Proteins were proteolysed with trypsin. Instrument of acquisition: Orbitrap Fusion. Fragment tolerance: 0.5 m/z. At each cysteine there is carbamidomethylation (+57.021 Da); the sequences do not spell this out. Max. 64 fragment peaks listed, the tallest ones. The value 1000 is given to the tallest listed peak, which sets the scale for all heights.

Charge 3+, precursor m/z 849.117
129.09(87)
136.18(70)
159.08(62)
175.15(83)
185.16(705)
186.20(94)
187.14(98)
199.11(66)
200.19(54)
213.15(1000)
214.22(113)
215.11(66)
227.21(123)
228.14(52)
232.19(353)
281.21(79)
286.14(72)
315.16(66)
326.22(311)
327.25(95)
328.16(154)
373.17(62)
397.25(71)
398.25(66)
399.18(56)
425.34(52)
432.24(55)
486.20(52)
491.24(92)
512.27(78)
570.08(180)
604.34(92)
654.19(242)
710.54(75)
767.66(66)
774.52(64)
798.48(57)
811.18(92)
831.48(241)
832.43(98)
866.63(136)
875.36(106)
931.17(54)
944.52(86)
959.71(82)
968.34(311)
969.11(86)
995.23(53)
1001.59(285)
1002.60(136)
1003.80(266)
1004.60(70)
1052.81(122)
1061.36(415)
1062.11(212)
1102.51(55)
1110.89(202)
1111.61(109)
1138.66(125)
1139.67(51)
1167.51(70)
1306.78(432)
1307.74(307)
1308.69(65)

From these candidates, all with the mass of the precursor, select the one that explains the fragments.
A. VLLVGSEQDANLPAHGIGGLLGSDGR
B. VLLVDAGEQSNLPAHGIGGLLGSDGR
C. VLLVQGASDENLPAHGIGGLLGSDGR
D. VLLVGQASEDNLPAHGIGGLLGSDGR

Best fit: B
Series b and y, matched ions: 20 for A, 24 for B, 21 for C and 21 for D.

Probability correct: 99%
Peak labels:
mz,ion
213.15,b2
185.16,a2
1306.78,y14
1061.36,y22++
232.19,y2
968.34,y20++
326.22,b3
1307.74,y14 iso1
1001.59,y11
1003.80,y21++
654.19,y14++
831.48,y9
1110.89,y23++
570.08,y12++
1002.60,y11 iso1
1138.66,y12
875.36,y18++
832.43,y9 iso1
811.18,y17++
491.24,y5
604.34,y6
944.52,y10
175.15,y1
710.54,y15++
767.66,y16++
774.52,y8
425.34,b4
1139.67,y12 iso1